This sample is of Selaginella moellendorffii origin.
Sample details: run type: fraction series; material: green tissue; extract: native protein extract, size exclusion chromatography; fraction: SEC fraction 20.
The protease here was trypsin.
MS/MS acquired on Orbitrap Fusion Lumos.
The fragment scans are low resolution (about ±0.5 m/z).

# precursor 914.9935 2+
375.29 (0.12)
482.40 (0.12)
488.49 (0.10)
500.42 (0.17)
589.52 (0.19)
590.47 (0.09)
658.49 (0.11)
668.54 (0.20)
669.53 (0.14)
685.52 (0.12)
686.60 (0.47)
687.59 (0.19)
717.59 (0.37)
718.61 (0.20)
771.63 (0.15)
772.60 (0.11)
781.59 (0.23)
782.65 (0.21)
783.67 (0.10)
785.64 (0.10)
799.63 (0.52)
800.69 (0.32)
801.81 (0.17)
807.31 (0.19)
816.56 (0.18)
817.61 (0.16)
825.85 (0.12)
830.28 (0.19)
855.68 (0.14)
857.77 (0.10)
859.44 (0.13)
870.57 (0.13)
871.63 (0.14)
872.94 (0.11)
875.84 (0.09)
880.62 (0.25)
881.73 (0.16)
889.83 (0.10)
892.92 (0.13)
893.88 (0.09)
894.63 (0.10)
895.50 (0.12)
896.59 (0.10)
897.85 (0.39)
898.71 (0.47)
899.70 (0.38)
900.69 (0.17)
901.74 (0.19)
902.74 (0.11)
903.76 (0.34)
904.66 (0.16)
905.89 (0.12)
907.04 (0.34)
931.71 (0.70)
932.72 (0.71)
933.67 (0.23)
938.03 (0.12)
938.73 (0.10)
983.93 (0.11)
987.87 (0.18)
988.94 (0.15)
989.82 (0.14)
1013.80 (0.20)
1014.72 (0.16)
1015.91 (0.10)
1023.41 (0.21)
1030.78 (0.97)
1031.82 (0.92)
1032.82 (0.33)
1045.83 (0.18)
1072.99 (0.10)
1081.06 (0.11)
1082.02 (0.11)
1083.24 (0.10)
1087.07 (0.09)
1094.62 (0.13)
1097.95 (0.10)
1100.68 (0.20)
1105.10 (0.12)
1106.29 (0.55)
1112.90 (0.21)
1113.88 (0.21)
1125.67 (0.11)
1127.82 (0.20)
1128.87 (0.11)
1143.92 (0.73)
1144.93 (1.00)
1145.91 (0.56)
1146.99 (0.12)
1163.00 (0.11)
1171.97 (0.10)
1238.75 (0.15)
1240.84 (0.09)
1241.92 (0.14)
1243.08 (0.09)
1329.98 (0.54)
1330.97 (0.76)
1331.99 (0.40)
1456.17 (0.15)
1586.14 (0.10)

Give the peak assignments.
375.29	y3
488.49	y4
589.52	y5
717.59	y6
816.56	y7
931.71	y8
1030.78	y9
1143.92	y10
1329.98	y11
807.31	y14(2+)
871.63	y15(2+)
500.42	b5
686.60	b6
799.63	b7
898.71	b8
1013.80	b9
1112.90	b10
1240.84	b11
482.40	b5-18
668.54	b6-18
781.59	b7-18
880.62	b8-18
658.49	a6
771.63	a7
590.47	y5 iso1
687.59	b6 iso1
718.61	y6 iso1
800.69	b7 iso1
881.73	b8-18 iso1
1014.72	b9 iso1

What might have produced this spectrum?
SELGLWIVDVQTLEAR
Reliability: 99%
Runners-up: n/a

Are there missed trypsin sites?
No, none.